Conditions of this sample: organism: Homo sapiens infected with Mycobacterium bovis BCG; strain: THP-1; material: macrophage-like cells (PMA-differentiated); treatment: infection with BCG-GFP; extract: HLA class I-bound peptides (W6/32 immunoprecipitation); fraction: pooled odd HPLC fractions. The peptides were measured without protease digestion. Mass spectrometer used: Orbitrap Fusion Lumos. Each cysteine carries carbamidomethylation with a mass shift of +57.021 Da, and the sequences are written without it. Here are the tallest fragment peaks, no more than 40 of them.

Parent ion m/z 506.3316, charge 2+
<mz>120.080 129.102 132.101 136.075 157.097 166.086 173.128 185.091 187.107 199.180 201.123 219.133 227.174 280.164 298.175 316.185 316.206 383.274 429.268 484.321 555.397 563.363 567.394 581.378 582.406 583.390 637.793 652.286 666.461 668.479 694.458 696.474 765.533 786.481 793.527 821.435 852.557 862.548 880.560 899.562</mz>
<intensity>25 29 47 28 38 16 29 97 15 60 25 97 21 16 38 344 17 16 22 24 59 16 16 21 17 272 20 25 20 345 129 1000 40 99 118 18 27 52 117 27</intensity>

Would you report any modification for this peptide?
No.

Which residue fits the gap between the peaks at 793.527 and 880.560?
Observed 87.033, residue mass 87.032, matched to serine (S).

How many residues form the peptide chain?
Residues: 9.

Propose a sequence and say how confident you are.
RLLTVLPSL
Estimated confidence: very high, 99%

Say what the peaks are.
y1 at 132.101 | PS-CO internal at 157.097 | PS internal at 185.091 | LL-CO internal at 199.180 | y2-H2O at 201.123 | y2 at 219.133 | LL internal at 227.174 | y3-H2O at 298.175 | y3 at 316.185 | b3 at 383.274 | y4 at 429.268 | b4 at 484.321 | a5 at 555.397 | b5 at 583.390 | a6 at 668.479 | b6 at 696.474 | a7 at 765.533 | b7 at 793.527 | a8 at 852.557 | b8-H2O at 862.548 | b8 at 880.560

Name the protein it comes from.
Coiled-coil alpha-helical rod protein 1 (CCHCR1, Q8TD31, Homo sapiens), residues 700 to 708.